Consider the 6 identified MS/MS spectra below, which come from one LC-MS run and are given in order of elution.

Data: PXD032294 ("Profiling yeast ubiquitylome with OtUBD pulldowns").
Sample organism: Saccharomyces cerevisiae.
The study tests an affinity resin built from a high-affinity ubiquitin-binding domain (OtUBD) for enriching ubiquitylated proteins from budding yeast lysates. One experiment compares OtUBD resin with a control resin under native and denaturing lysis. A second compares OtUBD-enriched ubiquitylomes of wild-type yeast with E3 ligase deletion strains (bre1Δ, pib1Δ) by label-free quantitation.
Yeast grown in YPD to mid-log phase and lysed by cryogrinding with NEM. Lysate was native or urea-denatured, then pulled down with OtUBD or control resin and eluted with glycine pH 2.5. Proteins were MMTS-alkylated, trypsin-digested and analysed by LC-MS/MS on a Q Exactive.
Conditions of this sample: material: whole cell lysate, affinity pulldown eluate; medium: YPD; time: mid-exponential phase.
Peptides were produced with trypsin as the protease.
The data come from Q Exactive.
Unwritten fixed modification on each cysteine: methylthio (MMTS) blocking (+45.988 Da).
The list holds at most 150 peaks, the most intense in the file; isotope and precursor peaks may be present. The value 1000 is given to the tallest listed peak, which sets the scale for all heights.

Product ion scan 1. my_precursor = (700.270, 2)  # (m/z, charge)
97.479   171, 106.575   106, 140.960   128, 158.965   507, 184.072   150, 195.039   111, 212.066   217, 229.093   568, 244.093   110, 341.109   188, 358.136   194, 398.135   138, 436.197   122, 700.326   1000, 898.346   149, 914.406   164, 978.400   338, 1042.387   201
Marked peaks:
m/z 436.20: y3
m/z 898.35: y7
m/z 229.09: b2
m/z 358.14: b3
m/z 978.40: y9-CH4SO
m/z 212.07: b2-NH3
m/z 341.11: b3-NH3
m/z 398.14: b4-NH3
m/z 244.09: int. NE
Interpretation: NNEGSSNM[+15.9949]NM[+15.9949]NR (0.90)
Bond coverage: 4 of 11

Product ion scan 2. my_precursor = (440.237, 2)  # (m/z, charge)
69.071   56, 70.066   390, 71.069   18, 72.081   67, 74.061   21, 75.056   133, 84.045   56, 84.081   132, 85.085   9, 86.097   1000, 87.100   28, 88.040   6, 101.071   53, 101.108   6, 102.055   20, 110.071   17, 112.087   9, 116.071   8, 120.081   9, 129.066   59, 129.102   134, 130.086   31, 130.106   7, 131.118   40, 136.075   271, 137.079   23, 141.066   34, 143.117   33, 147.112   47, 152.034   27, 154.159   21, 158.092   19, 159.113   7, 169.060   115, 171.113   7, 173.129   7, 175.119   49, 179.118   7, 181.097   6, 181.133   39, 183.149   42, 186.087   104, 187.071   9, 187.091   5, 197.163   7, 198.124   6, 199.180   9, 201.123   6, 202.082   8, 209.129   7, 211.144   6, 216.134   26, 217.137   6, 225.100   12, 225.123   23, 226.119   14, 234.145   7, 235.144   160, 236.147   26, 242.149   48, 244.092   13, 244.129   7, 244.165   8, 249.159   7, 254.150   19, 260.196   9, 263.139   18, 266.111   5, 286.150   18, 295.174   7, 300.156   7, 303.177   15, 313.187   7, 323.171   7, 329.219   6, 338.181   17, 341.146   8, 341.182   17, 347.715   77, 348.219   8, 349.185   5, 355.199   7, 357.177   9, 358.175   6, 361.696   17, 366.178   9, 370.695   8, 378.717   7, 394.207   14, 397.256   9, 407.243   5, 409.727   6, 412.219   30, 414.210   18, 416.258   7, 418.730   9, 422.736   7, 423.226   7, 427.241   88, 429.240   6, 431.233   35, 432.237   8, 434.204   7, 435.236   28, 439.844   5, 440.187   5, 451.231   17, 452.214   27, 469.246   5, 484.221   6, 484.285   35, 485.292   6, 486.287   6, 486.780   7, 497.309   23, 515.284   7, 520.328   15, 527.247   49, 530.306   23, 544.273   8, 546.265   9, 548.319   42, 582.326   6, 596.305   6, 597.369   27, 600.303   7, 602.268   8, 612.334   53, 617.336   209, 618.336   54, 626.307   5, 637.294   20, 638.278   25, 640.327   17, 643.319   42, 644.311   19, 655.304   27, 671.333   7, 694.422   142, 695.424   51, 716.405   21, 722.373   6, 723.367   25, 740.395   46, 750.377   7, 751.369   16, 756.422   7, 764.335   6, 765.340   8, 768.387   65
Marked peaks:
m/z 175.12: y1
m/z 303.18: y2
m/z 416.26: y3
m/z 530.31: y4
m/z 617.34: y5
m/z 716.41: y6
m/z 263.14: b2
m/z 158.09: y1-NH3
m/z 286.15: y2-NH3
m/z 235.14: a2
m/z 431.23: precursor-H2O^2
m/z 202.08: int. SN
m/z 242.15: int. LQ
m/z 72.08: imm(V)
m/z 84.05: imm(Q-NH3)
m/z 86.10: imm(L/I)
m/z 101.07: imm(Q)
m/z 112.09: imm(R-NH3)
m/z 136.08: imm(Y)
m/z 87.10: imm(L/I) 13C
m/z 137.08: imm(Y) 13C
m/z 236.15: a2 13C
m/z 618.34: y5 13C
Interpretation: YVSNLQR (0.98)
Bond coverage: 6 of 6
Probably co-isolated: GQPLSHLK (2+, m/z 440.26): y1 147.11, b2 186.09, y2 260.20, y3 397.26, y4 484.29, y5 597.37, y6 694.42

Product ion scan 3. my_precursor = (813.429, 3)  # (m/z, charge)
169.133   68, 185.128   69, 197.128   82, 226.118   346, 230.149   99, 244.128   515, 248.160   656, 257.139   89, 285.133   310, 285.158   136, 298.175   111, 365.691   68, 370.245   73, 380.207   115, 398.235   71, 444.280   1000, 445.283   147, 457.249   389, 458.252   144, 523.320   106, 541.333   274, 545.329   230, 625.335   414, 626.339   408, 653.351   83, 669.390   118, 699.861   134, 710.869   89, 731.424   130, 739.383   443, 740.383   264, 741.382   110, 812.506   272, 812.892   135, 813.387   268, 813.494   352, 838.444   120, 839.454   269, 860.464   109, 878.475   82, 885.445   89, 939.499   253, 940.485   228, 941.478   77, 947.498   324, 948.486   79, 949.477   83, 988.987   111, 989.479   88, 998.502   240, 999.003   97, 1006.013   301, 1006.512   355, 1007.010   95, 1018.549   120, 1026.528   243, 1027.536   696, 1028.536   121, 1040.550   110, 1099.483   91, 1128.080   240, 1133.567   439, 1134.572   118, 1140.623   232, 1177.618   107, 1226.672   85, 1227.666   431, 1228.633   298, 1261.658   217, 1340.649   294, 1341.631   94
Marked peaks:
m/z 248.16: y2
m/z 444.28: y4
m/z 545.33: y5
m/z 731.42: y7
m/z 860.46: y8
m/z 947.50: y9
m/z 1018.55: y10
m/z 1133.57: y11
m/z 1261.66: y12
m/z 699.86: y13^2
m/z 885.45: y16^2
m/z 949.48: y17^2
m/z 1006.01: y18^2
m/z 185.13: b2
m/z 541.33: b5
m/z 669.39: b6
m/z 1040.55: b9
m/z 1177.62: b10
m/z 653.35: b11^2
m/z 710.87: b12^2
m/z 230.15: y2-H2O
m/z 940.49: y17-H2O^2
m/z 523.32: b5-H2O
m/z 988.99: b18-H2O^2
m/z 169.13: int. PV-CO
m/z 197.13: int. PV
m/z 244.13: int. DK
m/z 298.18: int. VTP
m/z 370.25: int. KLQ
m/z 445.28: y4 13C
m/z 1006.51: y18^2 13C
m/z 1007.01: y18^2 13C2
m/z 1134.57: y11 13C
Interpretation: AIDKLQEELHKDASESVTPVTK (0.99)
Bond coverage: 14 of 21

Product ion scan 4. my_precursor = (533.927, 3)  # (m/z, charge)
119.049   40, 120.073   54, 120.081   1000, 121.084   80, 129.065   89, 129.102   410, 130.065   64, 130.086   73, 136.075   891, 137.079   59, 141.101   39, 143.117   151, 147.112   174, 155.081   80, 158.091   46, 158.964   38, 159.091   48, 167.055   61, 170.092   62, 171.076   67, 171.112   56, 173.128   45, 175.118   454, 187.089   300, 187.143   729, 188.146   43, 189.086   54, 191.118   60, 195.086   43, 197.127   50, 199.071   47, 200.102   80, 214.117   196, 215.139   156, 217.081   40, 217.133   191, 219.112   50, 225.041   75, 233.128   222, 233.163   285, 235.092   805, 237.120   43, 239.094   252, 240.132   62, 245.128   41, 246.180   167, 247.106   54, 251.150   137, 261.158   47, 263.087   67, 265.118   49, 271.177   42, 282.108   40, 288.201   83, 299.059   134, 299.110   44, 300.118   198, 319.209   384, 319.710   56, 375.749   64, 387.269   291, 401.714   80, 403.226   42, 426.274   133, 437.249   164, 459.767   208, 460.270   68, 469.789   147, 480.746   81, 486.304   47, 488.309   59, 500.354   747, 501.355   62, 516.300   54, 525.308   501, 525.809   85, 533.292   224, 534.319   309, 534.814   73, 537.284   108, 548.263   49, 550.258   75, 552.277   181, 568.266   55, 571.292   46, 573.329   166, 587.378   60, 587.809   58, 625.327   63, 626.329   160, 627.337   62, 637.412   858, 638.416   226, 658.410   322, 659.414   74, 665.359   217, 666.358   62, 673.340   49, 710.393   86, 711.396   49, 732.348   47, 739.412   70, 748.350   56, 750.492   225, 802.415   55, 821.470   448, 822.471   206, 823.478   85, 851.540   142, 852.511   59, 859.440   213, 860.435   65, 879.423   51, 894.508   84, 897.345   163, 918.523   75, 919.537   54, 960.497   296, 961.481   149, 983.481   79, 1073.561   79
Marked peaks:
m/z 175.12: y1
m/z 437.25: y3
m/z 552.28: y4
m/z 665.36: y5
m/z 802.42: y6
m/z 401.71: y6^2
m/z 859.44: y7
m/z 960.50: y8
m/z 480.75: y8^2
m/z 1073.56: y9
m/z 537.28: y9^2
m/z 587.81: y10^2
m/z 263.09: b2
m/z 158.09: y1-NH3
m/z 235.09: a2
m/z 136.08: imm(Y)
m/z 137.08: imm(Y) 13C
m/z 666.36: y5 13C
Interpretation: CLYTLTGHLDYVR (0.99)
Bond coverage: 10 of 12

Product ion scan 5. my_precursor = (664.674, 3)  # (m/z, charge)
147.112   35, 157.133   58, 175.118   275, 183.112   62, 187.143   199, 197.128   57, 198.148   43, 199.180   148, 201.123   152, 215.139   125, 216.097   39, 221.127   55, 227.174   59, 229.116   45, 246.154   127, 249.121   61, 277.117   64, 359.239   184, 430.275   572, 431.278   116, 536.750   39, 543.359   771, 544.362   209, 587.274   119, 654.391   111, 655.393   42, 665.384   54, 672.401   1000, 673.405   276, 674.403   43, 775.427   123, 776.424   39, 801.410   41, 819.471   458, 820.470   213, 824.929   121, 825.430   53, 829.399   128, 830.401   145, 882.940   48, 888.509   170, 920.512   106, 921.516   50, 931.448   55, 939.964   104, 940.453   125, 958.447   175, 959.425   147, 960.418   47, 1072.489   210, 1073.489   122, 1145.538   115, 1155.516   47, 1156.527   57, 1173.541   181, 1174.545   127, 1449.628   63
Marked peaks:
m/z 175.12: y1
m/z 246.15: y2
m/z 359.24: y3
m/z 430.28: y4
m/z 543.36: y5
m/z 672.40: y6
m/z 819.47: y7
m/z 920.51: y8
m/z 824.93: y14^2
m/z 939.96: y16^2
m/z 229.12: b2
m/z 587.27: b5
m/z 829.40: b7
m/z 958.45: b8
m/z 1072.49: b9
m/z 536.75: b9^2
m/z 1173.54: b10
m/z 1449.63: b12
m/z 654.39: y6-H2O
m/z 931.45: y16-NH3^2
m/z 1155.52: b10-H2O
m/z 1156.53: b10-NH3
m/z 201.12: a2
m/z 801.41: a7
m/z 1145.54: a10
m/z 216.10: int. NT
m/z 221.13: int. TF-CO
m/z 249.12: int. TF
m/z 277.12: int. FE
m/z 431.28: y4 13C
m/z 544.36: y5 13C
m/z 655.39: y6-H2O 13C
m/z 673.41: y6 13C
m/z 674.40: y6 13C2
m/z 820.47: y7 13C
m/z 825.43: y14^2 13C
m/z 921.52: y8 13C
m/z 1073.49: b9 13C
m/z 1174.55: b10 13C
Interpretation: IDDSRIEENTFEIALAR (0.99)
Bond coverage: 14 of 16

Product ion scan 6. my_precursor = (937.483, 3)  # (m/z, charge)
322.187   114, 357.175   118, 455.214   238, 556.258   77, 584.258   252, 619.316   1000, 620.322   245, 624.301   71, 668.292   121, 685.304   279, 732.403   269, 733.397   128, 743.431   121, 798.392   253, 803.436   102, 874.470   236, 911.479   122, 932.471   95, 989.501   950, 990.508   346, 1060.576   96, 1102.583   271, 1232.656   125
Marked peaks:
m/z 322.19: y2
m/z 619.32: y5
m/z 732.40: y6
m/z 803.44: y7
m/z 932.47: y8
m/z 989.50: y9
m/z 1102.58: y10
m/z 685.30: b6
m/z 798.39: b7
m/z 911.48: b8
m/z 1232.66: y22-H2O^2
m/z 668.29: b6-NH3
m/z 357.18: int. INE
m/z 455.21: int. PELD
m/z 620.32: y5 13C
m/z 990.51: y9 13C
Interpretation: VNDINEIITPELDEILGEAIPAEFR (0.90)
Bond coverage: 10 of 24